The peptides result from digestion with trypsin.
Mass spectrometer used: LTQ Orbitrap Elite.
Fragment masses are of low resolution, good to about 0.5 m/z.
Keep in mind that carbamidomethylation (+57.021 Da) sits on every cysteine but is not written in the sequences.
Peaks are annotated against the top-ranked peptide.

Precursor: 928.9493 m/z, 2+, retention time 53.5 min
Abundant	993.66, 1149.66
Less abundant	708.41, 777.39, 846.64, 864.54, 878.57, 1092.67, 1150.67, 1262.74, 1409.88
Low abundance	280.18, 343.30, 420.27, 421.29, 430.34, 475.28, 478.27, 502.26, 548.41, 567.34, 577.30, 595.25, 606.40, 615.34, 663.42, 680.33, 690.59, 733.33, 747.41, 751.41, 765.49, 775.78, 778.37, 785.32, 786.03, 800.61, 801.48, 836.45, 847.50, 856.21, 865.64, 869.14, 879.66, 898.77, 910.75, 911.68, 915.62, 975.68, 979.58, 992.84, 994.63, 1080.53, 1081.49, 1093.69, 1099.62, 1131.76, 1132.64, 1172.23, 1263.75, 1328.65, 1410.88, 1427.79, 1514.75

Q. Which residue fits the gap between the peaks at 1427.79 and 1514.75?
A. With a residue mass of 87.03, serine (S) matches the gap of 86.96.

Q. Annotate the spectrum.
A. 1149.66 is y(11) | 993.66 is y(9) | 1262.74 is y(12) | 878.57 is y(8) | 1150.67 is y(11) iso1 | 777.39 is y(7) | 708.41 is b(6) | 1092.67 is y(10) | 864.54 is b(8) | 1409.88 is y(13) | 846.64 is b(8)-H2O | 680.33 is y(6) or a(6) | 994.63 is y(9) iso1 | 577.30 is b(5)-H2O | 1263.75 is y(12) iso1 | 1080.53 is b(10) | 847.50 is b(8)-H2O iso1 | 765.49 is b(7) | 979.58 is b(9) | 1093.69 is y(10) iso1 | 1410.88 is y(13) iso1 | 595.25 is b(5) | 975.68 is y(9)-H2O | 747.41 is b(7)-H2O | 1427.79 is b(13) | 567.34 is a(5) | 879.66 is y(8) iso1 | 1131.76 is y(11)-H2O | 663.42 is y(6)-NH3 | 1514.75 is b(14) | 420.27 is a(4) | 343.30 is y(3) | 778.37 is y(7) iso1 | 1081.49 is b(10) iso1 | 865.64 is b(8) iso1

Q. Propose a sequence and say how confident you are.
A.
* MGVCFIGVDTPYSSPVK (confidence 99%)

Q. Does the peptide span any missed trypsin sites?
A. Count: 0.